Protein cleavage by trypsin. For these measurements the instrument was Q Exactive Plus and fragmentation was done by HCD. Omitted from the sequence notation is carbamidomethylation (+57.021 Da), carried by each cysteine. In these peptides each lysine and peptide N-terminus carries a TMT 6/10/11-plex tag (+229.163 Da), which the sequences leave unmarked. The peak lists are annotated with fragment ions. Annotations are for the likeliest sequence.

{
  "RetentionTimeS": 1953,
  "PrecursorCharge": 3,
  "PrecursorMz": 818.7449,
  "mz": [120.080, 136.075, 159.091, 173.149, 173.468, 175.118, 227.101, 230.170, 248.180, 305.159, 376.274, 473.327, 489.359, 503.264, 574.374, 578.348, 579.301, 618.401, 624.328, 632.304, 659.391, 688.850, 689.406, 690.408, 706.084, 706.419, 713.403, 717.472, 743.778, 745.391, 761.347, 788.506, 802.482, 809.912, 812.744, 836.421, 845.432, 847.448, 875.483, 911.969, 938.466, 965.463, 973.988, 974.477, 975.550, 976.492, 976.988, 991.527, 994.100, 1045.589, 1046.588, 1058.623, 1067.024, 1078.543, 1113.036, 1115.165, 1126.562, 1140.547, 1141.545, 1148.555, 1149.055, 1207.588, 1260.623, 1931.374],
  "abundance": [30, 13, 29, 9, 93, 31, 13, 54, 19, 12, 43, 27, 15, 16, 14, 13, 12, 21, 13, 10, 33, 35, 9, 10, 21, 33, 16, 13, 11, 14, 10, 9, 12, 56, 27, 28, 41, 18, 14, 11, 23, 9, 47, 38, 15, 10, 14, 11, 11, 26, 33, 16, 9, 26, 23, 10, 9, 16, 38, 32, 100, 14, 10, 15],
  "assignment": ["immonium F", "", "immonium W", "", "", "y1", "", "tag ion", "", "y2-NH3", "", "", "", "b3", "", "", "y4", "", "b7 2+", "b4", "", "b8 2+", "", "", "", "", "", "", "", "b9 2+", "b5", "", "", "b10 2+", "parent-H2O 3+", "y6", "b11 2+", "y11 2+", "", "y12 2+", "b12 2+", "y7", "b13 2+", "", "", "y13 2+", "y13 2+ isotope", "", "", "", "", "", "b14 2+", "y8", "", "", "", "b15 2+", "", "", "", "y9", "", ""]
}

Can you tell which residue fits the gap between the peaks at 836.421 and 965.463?
Delta = 129.042; match: glutamate (E) (residue mass 129.043).

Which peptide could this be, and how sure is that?
* SGEEEKEELEAWAWFR - near certain

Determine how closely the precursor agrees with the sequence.
By calculation the m/z is 818.7496, which means an error of -5.7 ppm.

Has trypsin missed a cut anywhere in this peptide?
Count: 1. Location: after K6.

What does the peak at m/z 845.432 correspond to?
Identity of m/z 845.432: b11 2+ - the first 11 residues (SGEEEKEELEA), charge 2+.